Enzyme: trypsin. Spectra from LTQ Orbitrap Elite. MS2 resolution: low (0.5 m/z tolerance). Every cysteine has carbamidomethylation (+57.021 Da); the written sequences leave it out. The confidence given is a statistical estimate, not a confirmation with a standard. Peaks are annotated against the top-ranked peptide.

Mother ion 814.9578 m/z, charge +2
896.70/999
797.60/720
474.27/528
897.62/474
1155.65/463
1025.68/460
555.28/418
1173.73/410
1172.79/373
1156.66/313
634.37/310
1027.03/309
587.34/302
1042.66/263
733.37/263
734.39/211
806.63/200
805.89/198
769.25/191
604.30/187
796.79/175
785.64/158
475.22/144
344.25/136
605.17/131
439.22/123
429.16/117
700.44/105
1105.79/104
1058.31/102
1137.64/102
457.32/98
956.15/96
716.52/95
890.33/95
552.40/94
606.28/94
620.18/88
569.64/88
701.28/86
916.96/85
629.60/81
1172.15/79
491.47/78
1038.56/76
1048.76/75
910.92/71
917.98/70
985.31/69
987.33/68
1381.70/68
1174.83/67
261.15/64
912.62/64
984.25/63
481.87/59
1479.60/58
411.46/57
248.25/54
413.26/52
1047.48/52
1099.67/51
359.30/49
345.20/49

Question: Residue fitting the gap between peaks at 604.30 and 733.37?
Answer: Delta = 129.07; match: glutamate (E) (residue mass 129.04).

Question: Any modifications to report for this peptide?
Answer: Yes. Modification entry: a SILAC label on K14.

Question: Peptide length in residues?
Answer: Residues: 14.

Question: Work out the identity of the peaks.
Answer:
248.25  y2
474.27  y4
587.34  y5
700.44  y6
896.70  y8
1025.68  y9
1172.79  y10
344.25  b3
457.32  b4
604.30  b5
733.37  b6
1042.66  b9
1155.65  b10
1381.70  b12
359.30  y3-18
439.22  b4-18
1137.64  b10-18
429.16  a4
805.89  parent-18^2
475.22  y4 13C
897.62  y8 13C
1156.66  b10 13C

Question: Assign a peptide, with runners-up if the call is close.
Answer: LDDIFEPVLIPEPK[+4.0251]
Certainty: very strong

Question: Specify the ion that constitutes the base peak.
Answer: m/z 896.70 is assigned as y8, that is, the last 8 residues (PVLIPEPK), charge 1+.

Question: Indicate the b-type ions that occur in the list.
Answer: b3, b4, b5, b6, b9, b10 and b12.